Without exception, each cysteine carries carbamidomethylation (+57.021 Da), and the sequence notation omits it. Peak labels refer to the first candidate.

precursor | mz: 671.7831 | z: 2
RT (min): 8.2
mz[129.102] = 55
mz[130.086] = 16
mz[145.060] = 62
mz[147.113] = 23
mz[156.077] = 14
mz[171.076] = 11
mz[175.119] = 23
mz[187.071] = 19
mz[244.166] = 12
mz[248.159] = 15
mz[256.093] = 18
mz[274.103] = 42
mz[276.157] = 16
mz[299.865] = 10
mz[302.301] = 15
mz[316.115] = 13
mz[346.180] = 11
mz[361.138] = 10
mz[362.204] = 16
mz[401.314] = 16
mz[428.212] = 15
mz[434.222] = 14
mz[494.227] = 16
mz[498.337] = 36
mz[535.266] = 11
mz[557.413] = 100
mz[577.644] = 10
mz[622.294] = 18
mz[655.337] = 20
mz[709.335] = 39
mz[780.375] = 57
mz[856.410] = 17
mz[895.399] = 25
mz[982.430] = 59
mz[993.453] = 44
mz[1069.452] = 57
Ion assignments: 129.102 = y1-H2O, 130.086 = y1-NH3, 145.060 = b2, 147.113 = y1, 187.071 = int(GE), 256.093 = b3-H2O, 274.103 = b3, 276.157 = y2, 361.138 = b4, 434.222 = y4, 535.266 = y5, 622.294 = y6, 709.335 = y7, 780.375 = y8, 895.399 = y9, 982.430 = y10, 1069.452 = y11
First choice: SGESSDASSTSAEK [near certain]
Modified residues: none
Theoretical neutral mass: 1341.5532 Da
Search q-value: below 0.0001
Protein's organism: Mus musculus
Precursor neutral mass: 1341.552 Da

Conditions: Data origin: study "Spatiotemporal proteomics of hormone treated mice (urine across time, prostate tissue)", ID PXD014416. Derived from Mus musculus. Proteolytic enzyme: trypsin. Fragmentation: HCD; instrument: Q Exactive.